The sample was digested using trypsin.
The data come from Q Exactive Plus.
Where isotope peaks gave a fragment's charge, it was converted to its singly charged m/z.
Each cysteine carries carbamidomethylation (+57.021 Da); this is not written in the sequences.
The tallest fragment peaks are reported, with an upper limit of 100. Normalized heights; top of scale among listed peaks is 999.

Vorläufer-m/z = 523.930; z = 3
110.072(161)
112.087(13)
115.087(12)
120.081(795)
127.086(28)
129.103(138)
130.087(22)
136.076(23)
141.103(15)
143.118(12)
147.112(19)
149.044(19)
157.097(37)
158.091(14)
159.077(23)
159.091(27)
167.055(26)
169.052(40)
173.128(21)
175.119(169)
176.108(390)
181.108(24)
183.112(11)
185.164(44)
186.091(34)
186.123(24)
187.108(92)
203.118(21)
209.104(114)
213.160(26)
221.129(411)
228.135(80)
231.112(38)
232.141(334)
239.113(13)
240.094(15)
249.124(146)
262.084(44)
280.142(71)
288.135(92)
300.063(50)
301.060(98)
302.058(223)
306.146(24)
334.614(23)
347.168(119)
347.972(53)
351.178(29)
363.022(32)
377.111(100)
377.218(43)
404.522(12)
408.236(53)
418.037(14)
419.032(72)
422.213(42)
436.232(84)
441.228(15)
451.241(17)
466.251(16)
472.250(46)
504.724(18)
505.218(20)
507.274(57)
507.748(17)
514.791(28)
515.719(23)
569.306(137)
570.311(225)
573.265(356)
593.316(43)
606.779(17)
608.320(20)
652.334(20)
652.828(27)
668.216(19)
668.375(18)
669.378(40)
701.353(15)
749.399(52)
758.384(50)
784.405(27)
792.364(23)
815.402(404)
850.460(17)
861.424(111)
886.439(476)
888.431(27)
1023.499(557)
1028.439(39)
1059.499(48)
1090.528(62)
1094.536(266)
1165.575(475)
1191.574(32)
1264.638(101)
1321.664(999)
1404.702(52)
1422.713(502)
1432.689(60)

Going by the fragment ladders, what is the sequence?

Neutral mass 1568.768 Da (precursor m/z 523.930, 3+).

The y series is read from the C-terminus and starts from water plus a proton (19.018):
y1 175.119: +156.101 = R
y2 232.141: +57.022 = G
y3 347.168: +115.027 = D
y5 573.265: +226.097 = a gap, perhaps E + P
y6 701.353: +128.088 = K
y7 758.384: +57.031 = G
y8 815.402: +57.018 = G
y9 886.439: +71.037 = A
y10 1023.499: +137.060 = H
y11 1094.536: +71.037 = A
y12 1165.575: +71.039 = A
y13 1264.638: +99.063 = V
y14 1321.664: +57.026 = G
y15 1422.713: +101.049 = T
From the final y ion to the whole peptide (MH+): 147.06 = F

The b ions, taken from the N-terminus, build up from a proton (1.007):
b2 249.124: +248.117 = a gap, perhaps F + T
b3 306.146: +57.022 = G

Sequence with mass gaps: FTGVAAHAGGK[226.097]DGR.

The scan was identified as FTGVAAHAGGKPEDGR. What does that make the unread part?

226.097: PE, 226.095 by calculation
The peptide's calculated mass is 1568.770 Da.

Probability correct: 0.99
Marked peaks: 175.119 [y(1)]; 232.141 [y(2)]; 347.168 [y(3)]; 573.265 [y(5)]; 701.353 [y(6)]; 758.384 [y(7)]; 815.402 [y(8)]; 886.439 [y(9)]; 1023.499 [y(10)]; 1094.536 [y(11)]; 1165.575 [y(12)]; 1264.638 [y(13)]; 1321.664 [y(14)]; 441.228 [y(14)+++]; 1422.713 [y(15)]; 249.124 [b(2)]; 306.146 [b(3)]; 158.091 [y(1)-NH3]; 652.334 [y(14)-H2O++]; 652.828 [y(14)-NH3++]; 1404.702 [y(15)-H2O]; 231.112 [b(2)-H2O]; 288.135 [b(3)-H2O]; 221.129 [a(2)]; 129.103 [int. GV-CO]; 157.097 [int. GV]; 159.077 [int. TG]; 181.108 [int. AH-CO]; 186.123 [int. GK]; 209.104 [int. AH]; 228.135 [int. GVA]; 280.142 [int. AAH]; 351.178 [int. AAHA]; 110.072 [immonium H]; 112.087 [immonium R-NH3]; 120.081 [immonium F]